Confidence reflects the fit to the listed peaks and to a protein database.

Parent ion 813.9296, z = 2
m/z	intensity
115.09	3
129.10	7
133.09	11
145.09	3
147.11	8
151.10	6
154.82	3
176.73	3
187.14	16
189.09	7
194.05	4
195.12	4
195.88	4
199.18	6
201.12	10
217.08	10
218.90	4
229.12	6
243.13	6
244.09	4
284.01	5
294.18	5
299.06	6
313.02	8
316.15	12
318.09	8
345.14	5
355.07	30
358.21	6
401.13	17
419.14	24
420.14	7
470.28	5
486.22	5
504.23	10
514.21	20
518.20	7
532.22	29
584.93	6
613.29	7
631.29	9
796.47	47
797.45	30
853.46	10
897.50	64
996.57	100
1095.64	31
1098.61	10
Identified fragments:
  147.11 y1
  358.21 y3
  897.50 y8
  996.57 y9
  1095.64 y10
  217.08 b2
  419.14 b4
  532.22 b5
  631.29 b6
  129.10 y1-18
  401.13 b4-18
  514.21 b5-18
  613.29 b6-18
  189.09 a2
  504.23 a5
  201.12 internal VT
  229.12 internal DL
  316.15 internal SDL
  318.09 internal DSD
Possible identities:
1) TDSDLVVTPIIDNPK [secure, 99%]
Modified residues: none; Elemental formula: C71H119N17O26; Matched intensity: 59%; From protein: Serine/threonine-protein kinase ULK4 (ULK4, Q96C45); Position in protein: 415-429; Taxon: Homo sapiens; Measured neutral mass: 1625.845 Da; Residues whose order the peaks leave open: T1-D2, S3-D4, T8-D12, N13-P14

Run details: Taxonomy: Homo sapiens. Fragmentation was done with HCD.